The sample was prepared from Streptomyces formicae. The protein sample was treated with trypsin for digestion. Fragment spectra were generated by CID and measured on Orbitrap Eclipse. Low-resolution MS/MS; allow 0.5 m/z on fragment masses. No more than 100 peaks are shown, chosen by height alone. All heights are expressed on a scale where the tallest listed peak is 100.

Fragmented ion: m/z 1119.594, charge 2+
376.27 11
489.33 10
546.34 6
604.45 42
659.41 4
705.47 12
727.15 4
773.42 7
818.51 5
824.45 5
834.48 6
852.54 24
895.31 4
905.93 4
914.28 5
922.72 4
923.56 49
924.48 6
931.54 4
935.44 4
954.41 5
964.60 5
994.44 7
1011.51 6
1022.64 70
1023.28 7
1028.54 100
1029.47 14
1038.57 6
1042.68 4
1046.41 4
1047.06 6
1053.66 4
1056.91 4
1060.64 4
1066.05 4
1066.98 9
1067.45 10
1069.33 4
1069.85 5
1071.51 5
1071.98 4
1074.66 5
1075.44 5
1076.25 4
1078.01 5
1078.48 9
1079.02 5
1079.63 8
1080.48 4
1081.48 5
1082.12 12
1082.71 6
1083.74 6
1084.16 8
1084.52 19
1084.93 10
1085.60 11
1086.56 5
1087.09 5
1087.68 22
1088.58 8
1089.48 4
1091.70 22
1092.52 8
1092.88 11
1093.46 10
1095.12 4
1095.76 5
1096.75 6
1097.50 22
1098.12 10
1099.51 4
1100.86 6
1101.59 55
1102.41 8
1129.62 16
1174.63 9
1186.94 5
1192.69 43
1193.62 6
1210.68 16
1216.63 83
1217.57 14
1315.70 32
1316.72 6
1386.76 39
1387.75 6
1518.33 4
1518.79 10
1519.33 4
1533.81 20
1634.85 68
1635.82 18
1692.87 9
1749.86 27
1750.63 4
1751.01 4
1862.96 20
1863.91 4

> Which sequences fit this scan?
  (+304.21)-AIDTFAVSTPGTNIWAGRG (firm, 99%)

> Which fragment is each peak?
376.27 = b1; 489.33 = b2; 546.34 = y5; 604.45 = b3; 659.41 = y6; 705.47 = b4; 773.42 = y7; 824.45 = a5; 834.48 = b5-H2O; 852.54 = b5; 923.56 = b6; 924.48 = b6 isotope; 931.54 = y9; 1011.51 = y10-NH3; 1022.64 = b7; 1028.54 = y10; 1029.47 = y10 isotope; 1082.12 = b18(2+); 1091.70 = b8-H2O; 1092.52 = b8-H2O isotope; 1129.62 = y11; 1192.69 = b9-H2O; 1193.62 = b9-H2O isotope; 1210.68 = b9; 1216.63 = y12; 1217.57 = y12 isotope; 1315.70 = y13; 1316.72 = y13 isotope; 1386.76 = y14; 1387.75 = y14 isotope; 1533.81 = y15; 1634.85 = y16; 1635.82 = y16 isotope; 1692.87 = b14; 1749.86 = y17; 1862.96 = y18; 1863.91 = y18 isotope

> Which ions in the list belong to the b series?
b1, b2, b3, b4, b5, b6, b7, b9, b14 and b18.

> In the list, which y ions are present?
y5, y6, y7, y9, y10, y11, y12, y13, y14, y15, y16, y17 and y18.

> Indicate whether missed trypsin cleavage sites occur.
Count: 1. Location: after R18.

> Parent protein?
Putative ion channel subunit (KY5_5152c, A0A291QED4), residues 337 to 355.